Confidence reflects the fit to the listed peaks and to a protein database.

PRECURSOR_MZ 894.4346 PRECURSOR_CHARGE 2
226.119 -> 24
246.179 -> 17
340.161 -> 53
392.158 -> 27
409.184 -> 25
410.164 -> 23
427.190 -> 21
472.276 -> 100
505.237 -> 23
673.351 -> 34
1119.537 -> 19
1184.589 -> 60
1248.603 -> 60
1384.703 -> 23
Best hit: NPQSIEWM[Oxidation]LSNPEVK
Certainty: 99%
PTMs: oxidation on M8 | Formula: C78H122N20O26S | Theoretical neutral mass: 1786.8560 Da | Precursor error: -0.7 ppm | Intensity explained: 90% | Bond coverage: 7 of 14 | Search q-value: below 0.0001 | Source protein: Protein TIC 40, chloroplastic (CHLRE_12g508000v5, A0A2K3D2S0) | Position in protein: 292-306 | Precursor neutral mass: 1786.855 Da | Residues the ladder does not order: N1-Q3, W7-L9, S10-N11, P12-E13, V14-K15
Peak assignments:
y4 472.276
y10-64 1184.589
y10 1248.603
b3 340.161
y6 673.351
b4-18 409.184
internal-PQ 226.119
y12-64 1384.703
b4-17 410.164
b4 427.190
y9 1119.537
y2 246.179

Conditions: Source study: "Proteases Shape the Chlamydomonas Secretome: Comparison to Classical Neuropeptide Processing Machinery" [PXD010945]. organism=Chlamydomonas reinhardtii. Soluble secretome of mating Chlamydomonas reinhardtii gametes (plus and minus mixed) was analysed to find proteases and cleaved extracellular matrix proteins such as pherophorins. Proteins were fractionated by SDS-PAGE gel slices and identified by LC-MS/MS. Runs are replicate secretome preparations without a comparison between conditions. Sample details: material: soluble secretome of mating gametes; extract: SDS-PAGE gel slice, tryptic digest. Digested with trypsin. Instrument used: Orbitrap Fusion.